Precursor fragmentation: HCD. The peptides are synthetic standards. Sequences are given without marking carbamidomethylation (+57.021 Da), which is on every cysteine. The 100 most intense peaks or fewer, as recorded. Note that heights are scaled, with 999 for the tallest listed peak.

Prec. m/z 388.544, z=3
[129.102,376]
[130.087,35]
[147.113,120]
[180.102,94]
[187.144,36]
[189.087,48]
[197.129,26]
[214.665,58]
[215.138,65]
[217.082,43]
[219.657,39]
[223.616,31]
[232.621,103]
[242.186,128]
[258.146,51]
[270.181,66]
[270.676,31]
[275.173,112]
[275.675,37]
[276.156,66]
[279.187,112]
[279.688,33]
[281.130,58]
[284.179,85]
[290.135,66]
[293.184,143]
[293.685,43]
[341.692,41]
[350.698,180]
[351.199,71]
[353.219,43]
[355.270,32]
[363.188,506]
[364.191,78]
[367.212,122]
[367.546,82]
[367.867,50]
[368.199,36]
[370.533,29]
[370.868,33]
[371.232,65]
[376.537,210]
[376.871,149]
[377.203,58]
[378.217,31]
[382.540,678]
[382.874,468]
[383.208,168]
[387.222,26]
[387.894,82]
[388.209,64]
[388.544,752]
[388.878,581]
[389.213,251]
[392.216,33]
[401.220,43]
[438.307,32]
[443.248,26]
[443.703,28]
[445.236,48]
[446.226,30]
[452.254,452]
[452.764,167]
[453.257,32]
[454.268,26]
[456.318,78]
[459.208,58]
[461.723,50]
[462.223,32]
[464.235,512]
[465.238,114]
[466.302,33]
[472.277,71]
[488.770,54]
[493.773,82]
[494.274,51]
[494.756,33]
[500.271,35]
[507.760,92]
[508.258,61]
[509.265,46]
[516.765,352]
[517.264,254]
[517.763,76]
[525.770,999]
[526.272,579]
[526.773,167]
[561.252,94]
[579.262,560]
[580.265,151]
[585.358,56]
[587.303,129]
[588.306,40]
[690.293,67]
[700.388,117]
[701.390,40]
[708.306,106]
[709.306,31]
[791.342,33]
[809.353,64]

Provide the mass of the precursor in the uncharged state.
That works out to 1162.610 Da: (m/z − 1.00728) × 3.

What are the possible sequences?
LKLTEDTSEK (very strong, 99%)

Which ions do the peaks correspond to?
{"129.102": "y1-H2O", "130.087": "y1-NH3", "147.113": "y1", "187.144": "internal LT-CO", "189.087": "internal TS", "197.129": "internal LT-H2O", "215.138": "internal LT", "217.082": "internal DT", "219.657": "b4-H2O++", "223.616": "y4-H2O++", "232.621": "y4++", "242.186": "b2", "258.146": "y2-H2O", "276.156": "y2", "281.130": "y5-H2O++", "284.179": "b5-H2O++", "290.135": "y5++", "293.184": "b5++", "293.685": "b5++ isotope", "341.692": "b6-H2O++", "350.698": "b6++", "351.199": "b6++ isotope", "355.270": "b3", "363.188": "y3", "364.191": "y3 isotope", "382.540": "prec-H2O+++", "382.874": "prec-H2O+++ isotope", "383.208": "prec-H2O+++ 2nd isotope", "388.544": "prec+++", "388.878": "prec+++ isotope", "389.213": "prec+++ 2nd isotope", "392.216": "b7-H2O++", "401.220": "b7++", "438.307": "b4-H2O", "446.226": "y4-H2O", "456.318": "b4", "459.208": "internal LTED", "461.723": "y8++", "462.223": "y8++ isotope", "464.235": "y4", "465.238": "y4 isotope", "472.277": "internal KLTE", "516.765": "y9-H2O++", "517.264": "y9-H2O++ isotope", "517.763": "y9-H2O++ 2nd isotope", "525.770": "y9++", "526.272": "y9++ isotope", "526.773": "y9++ 2nd isotope", "561.252": "y5-H2O", "579.262": "y5", "580.265": "y5 isotope", "585.358": "b5", "690.293": "y6-H2O", "700.388": "b6", "701.390": "b6 isotope", "708.306": "y6", "709.306": "y6 isotope", "791.342": "y7-H2O", "809.353": "y7"}

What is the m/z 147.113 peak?
The signal at m/z 147.113 corresponds to y1, namely the last residue (K), charge 1+.